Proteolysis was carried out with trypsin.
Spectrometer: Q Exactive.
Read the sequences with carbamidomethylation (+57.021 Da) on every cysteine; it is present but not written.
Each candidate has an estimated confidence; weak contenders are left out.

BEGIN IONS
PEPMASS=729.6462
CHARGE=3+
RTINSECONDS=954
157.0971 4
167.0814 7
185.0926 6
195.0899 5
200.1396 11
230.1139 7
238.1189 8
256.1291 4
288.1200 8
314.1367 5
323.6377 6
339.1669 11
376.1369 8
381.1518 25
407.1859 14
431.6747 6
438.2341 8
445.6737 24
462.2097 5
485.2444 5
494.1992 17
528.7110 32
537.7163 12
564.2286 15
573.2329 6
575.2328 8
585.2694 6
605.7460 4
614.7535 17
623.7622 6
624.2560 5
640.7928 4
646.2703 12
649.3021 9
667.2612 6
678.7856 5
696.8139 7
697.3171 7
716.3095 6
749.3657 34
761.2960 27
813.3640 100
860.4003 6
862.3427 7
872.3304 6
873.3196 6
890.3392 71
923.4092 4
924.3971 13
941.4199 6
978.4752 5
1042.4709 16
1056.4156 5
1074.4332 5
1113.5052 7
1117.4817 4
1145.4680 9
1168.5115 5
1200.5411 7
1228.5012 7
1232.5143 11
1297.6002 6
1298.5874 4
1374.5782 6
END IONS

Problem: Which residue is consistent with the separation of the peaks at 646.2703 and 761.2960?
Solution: The gap amounts to 115.0257; the matching residue is aspartate (D) at residue mass 115.0269.

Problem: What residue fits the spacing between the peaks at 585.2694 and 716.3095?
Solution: A difference of 131.0401 is observed; it matches methionine (M), residue mass 131.0405.

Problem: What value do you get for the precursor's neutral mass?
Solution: The calculation (m/z − 1.00728) × 3 returns 2185.917 Da.

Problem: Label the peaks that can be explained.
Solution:
ion	m/z
y3	438.2341
y4	585.2694
y5	716.3095
y6	813.3640
y6²⁺	407.1859
y7	941.4199
y8	1042.4709
y9	1113.5052
y10	1200.5411
y11	1297.6002
y11²⁺	649.3021
b2	195.0899
b5	575.2328
b5²⁺	288.1200
b6	646.2703
b6²⁺	323.6377
b7	761.2960
b7²⁺	381.1518
b8	890.3392
b8²⁺	445.6737
b9²⁺	494.1992
b10	1074.4332
b10²⁺	537.7163
b11	1145.4680
b11²⁺	573.2329
b12²⁺	623.7622
b13	1374.5782
y6-CH4SO	749.3657
y7-NH3	924.3971
y8-CH4SO	978.4752
y11-NH3²⁺	640.7928
b3-H2O	314.1367
b8-H2O	872.3304
b8-NH3	873.3196
b10-H2O	1056.4156
b10-H2O²⁺	528.7110
b11-H2O²⁺	564.2286
b12-H2O	1228.5012
b12-H2O²⁺	614.7535
b13-H2O²⁺	678.7856
a8	862.3427
a11	1117.4817
int. PS-CO	157.0971
int. PS-H2O	167.0814
int. PS	185.0926
int. TQ	230.1139
int. PSA-H2O	238.1189
int. PSA	256.1291
int. PMM[+15.9949]	376.1369
int. PMM[+15.9949]YQ	667.2612
b12²⁺ M+1	624.2560
y11 M+1	1298.5874

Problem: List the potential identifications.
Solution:
#1 HGHNEADEPSATQPMM[+15.9949]YQK [0.95]
#2 HGHNEADEPSATQPM[+15.9949]MYQK [0.05]

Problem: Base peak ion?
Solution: Ion y6 is the peak at m/z 813.3640: the last 6 residues (PMMYQK), charge 1+.